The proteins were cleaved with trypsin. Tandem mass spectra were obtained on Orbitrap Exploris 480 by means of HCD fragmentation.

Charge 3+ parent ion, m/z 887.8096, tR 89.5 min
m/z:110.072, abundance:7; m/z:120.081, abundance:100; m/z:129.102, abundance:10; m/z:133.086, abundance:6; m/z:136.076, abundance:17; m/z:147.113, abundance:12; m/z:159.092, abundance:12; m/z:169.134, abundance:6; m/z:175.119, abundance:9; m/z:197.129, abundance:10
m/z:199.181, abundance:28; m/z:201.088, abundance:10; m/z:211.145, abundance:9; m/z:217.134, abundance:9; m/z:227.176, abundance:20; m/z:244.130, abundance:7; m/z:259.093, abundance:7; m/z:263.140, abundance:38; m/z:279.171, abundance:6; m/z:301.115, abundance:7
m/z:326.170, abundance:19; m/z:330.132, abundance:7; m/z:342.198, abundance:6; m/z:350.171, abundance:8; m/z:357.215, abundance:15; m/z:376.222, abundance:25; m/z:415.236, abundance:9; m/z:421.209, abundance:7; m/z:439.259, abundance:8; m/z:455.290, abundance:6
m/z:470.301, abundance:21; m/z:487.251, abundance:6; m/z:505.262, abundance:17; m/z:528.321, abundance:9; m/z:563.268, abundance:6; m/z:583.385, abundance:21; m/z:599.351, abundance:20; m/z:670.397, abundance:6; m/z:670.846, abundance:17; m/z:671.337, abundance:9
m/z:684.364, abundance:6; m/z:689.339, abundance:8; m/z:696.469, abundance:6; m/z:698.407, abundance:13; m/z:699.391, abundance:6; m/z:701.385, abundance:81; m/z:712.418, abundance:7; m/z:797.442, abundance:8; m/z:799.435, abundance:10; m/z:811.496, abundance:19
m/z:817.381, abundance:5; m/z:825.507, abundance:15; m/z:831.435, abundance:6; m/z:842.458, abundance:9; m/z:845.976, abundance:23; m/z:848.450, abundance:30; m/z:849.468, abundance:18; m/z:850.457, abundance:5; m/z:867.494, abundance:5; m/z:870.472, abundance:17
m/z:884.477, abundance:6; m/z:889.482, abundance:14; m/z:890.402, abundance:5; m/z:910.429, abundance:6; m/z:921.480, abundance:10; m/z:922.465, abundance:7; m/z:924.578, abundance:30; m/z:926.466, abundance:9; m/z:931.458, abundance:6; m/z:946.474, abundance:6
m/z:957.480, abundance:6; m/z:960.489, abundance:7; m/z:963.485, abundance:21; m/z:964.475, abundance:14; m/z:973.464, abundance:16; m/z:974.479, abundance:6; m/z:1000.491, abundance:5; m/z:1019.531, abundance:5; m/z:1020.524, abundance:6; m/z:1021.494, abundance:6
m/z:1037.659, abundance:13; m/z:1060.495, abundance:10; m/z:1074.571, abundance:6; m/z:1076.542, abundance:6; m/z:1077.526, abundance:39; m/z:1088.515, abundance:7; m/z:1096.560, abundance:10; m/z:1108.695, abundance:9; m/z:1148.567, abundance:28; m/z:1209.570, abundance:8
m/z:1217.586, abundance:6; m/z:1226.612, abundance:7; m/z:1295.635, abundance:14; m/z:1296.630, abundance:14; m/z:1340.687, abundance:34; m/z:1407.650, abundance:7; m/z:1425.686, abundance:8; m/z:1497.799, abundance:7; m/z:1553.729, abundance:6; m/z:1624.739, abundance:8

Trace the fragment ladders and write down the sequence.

The precursor ion (m/z 887.8096, charge 3+) has a neutral mass of 2660.407 Da.

The y ions, taken from the C-terminus, build up from water plus a proton (19.018):
y1 147.113: +128.095 = K
y3 376.222: +229.109 = a gap, perhaps Q + T
y4 505.262: +129.040 = E
y6 701.385: +196.123 = a gap, perhaps P + V
y7 848.450: +147.065 = F
y8 963.485: +115.035 = D
y9 1077.526: +114.041 = N
y10 1148.567: +71.041 = A
y11 1295.635: +147.068 = F
y13 1553.729: +258.094 = perhaps E + E
Last y -> MH+ (whole peptide): 1107.69 = residues not identified by this step

Series: b; read from: N-terminus; start: a proton (1.007):
b2 227.176: +226.169 = perhaps L/I + L/I
b 470.301: +243.125 = a gap, perhaps D + K, or R + S
b 583.385: +113.084 = L/I
b 696.469: +113.084 = L/I
b 825.507: +129.038 = E
b 924.578: +99.071 = V
b 1037.659: +113.081 = L/I
b 1108.695: +71.036 = A

From these steps alone: [226.169 Da][243.125 Da]LLEVLA[258.094 Da]FANDF[196.123 Da]E[229.109 Da]K. Read L as L or I.

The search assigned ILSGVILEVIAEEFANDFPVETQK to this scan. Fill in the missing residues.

Gap 226.169 -> IL (226.168)
Gap 243.125 -> SGV (243.122)
Gap 258.094 -> EE (258.085)
Gap 196.123 -> PV (196.121)
Gap 229.109 -> TQ (229.106)
The whole peptide comes to 2660.395 Da, against 2660.407 measured.

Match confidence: confident, 99%
Peaks accounted for:
120.081  Imm-F
701.385  y(6)
1077.526  y(9)
848.450  y(7)
924.578  b(9)
199.181  a(2)
1148.567  y(10)
376.222  y(3)
963.485  y(8)
470.301  b(5)
583.385  b(6)
227.176  b(2)
326.170  int. PVE
505.262  y(4)
825.507  b(8)
357.215  int. LSGV
1296.630  y(11) isotope
1295.635  y(11)
1037.659  b(10)
147.113  y(1)
1096.560  y(19)++
1060.495  y(9)-NH3
197.129  int. PV
201.088  int. AE
129.102  y(1)-H2O
1108.695  b(11)
1624.739  y(14)
1407.650  y(12)-NH3
259.093  int. EE
244.130  y(4)-H2O++
301.115  int. AND
330.132  int. AEE
169.134  int. PV-CO
1553.729  y(13)
974.479  y(17)-H2O++
910.429  y(16)-NH3++
455.290  int. VILE
487.251  y(4)-H2O
684.364  y(6)-NH3
831.435  y(7)-NH3
696.469  b(7)